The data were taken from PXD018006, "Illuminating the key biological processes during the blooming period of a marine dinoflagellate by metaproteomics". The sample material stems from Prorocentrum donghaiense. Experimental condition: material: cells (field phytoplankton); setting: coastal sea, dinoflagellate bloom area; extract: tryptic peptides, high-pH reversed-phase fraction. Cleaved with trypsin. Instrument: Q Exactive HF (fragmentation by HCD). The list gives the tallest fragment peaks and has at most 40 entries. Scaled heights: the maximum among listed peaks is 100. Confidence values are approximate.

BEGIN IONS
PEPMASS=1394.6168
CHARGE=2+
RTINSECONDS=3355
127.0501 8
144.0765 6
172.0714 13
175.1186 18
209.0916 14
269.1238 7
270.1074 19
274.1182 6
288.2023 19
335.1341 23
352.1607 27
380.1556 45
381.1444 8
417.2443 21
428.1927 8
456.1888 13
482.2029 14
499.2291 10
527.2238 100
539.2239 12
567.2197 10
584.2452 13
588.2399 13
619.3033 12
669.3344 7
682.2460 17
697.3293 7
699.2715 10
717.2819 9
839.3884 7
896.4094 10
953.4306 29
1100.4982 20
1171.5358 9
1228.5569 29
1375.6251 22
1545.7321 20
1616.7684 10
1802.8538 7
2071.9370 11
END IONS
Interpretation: EPGNFGDPGDWAGLFGAFGGGYSDEIR
Reliability: secure
Modified residues: none
Molecular formula: C126H170N32O41
Monoisotopic mass: 2787.2201 Da
Bond coverage: 15 of 26
Stretches of unproven order: E1-D7, P8-D10, G13-L14, G21-Y22, S23-D24
Fragment annotation:
GN-CO internal: 144.0765
GN internal: 172.0714
y1: 175.1186
b2-H2O: 209.0916
PGN internal: 269.1238
GDP internal: 270.1074
y2: 288.2023
GGGY internal: 335.1341
b4-H2O: 380.1556
y3: 417.2443
PGDW internal: 456.1888
b5-H2O: 527.2238
b6-H2O: 584.2452
PGNFGD internal: 588.2399
y5: 619.3033
b7-H2O: 699.2715
b7: 717.2819
y7: 839.3884
y8: 896.4094
y9: 953.4306
y10: 1100.4982
y11: 1171.5358
y12: 1228.5569
y13: 1375.6251
y15: 1545.7321
y16: 1616.7684
y17: 1802.8538
y20: 2071.9370